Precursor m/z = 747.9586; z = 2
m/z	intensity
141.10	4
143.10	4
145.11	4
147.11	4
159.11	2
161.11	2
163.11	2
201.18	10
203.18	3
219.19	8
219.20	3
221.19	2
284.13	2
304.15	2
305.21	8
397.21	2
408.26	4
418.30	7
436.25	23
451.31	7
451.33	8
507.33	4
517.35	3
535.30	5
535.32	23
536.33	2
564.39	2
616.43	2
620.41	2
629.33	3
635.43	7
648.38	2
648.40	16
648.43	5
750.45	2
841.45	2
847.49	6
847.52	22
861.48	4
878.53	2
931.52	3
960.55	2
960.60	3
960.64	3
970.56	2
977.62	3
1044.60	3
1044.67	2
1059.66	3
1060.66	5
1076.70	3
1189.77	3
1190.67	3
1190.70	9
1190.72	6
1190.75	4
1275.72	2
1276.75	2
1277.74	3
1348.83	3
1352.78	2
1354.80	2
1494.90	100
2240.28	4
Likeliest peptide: (+304.21)-MVIPDALK(+304.21)
Confidence in the match: 0.99
Modifications: an iTRAQ 8-plex tag on the N-terminus and an iTRAQ 8-plex tag on K8; Bond coverage: 6 of 7; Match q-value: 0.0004; Measured neutral mass: 1493.903 Da; Stretches of unproven order: P4-D5
Fragment ions: 1494.90 = parent | 535.32 = b2 | 436.25 = b1 | 847.52 = y5 | 648.40 = b3 | 305.21 = cleaved tag | 451.31 = y1 | 635.43 = y3 | 408.26 = a1 | 507.33 = a2 | 960.60 = y6 | 1044.60 = b7 | 1059.66 = y7 | 931.52 = b6 | 564.39 = y2 | 620.41 = a3

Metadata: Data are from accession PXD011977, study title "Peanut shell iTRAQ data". Organism: Arachis hypogaea. Experimental condition: run type: fraction series; material: shell; extract: high-pH reversed-phase peptide fraction; itraq channels: mixed treatment conditions. Digestion protease: trypsin. Instrument used: TripleTOF 5600.